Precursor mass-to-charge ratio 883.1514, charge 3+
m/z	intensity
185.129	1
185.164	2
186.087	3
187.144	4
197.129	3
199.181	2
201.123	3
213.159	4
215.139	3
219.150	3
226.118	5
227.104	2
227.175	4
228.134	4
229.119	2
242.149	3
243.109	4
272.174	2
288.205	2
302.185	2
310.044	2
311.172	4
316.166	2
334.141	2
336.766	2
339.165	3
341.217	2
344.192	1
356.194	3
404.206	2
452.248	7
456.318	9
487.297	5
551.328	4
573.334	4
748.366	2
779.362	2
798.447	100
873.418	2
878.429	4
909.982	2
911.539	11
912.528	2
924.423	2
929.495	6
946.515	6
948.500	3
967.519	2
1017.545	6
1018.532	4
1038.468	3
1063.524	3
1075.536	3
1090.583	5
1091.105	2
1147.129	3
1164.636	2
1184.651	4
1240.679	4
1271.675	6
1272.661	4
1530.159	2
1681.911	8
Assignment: QGGLLVNFHPSILSC[+57.0215]LLPQLTSPR
P(correct): 90%
Mods: carbamidomethylation on C15; Monoisotopic mass: 2646.4316 Da; Mass error: +0.3 ppm; Species: Danio rerio; Measured neutral mass: 2646.432 Da; Order taken from the database: Q1-G2, L5-F8, P10-L13, C15-L16, P18-Q19, L20-S22, P23-R24
Assigned peaks: {"int LV-CO": 185.164, "b2": 186.087, "int LT-CO": 187.144, "int LT-H2O": 197.129, "int LL-CO": 199.181, "int SI": 201.123, "int LV": 213.159, "int LT": 215.139, "int PQ": 226.118, "int LL": 227.175, "int GGL": 228.134, "int QL": 242.149, "b3": 243.109, "y2": 272.174, "b4-NH3": 339.165, "int GGLL": 341.217, "b4": 356.194, "b5-NH3": 452.248, "b6-NH3": 551.328, "y5": 573.334, "y7": 798.447, "y16^2": 909.982, "y8": 911.539, "b9-H2O": 948.500, "y10": 1184.651, "y11": 1271.675, "y15": 1681.911}

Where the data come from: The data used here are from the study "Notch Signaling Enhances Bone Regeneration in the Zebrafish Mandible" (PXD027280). Sample species: Danio rerio. The study asks how Notch signaling affects bone regeneration after mandibular injury in zebrafish, using pharmacological Notch inhibition and conditional transgenic Notch stimulation. Proteomics of the regenerating mandible tissue was used to examine how Notch shapes the metabolic landscape of the callus. The protease here was trypsin. Spectra were acquired on Q Exactive HF. Fragment m/z values are singly charged equivalents where a charge could be assigned, and as recorded otherwise.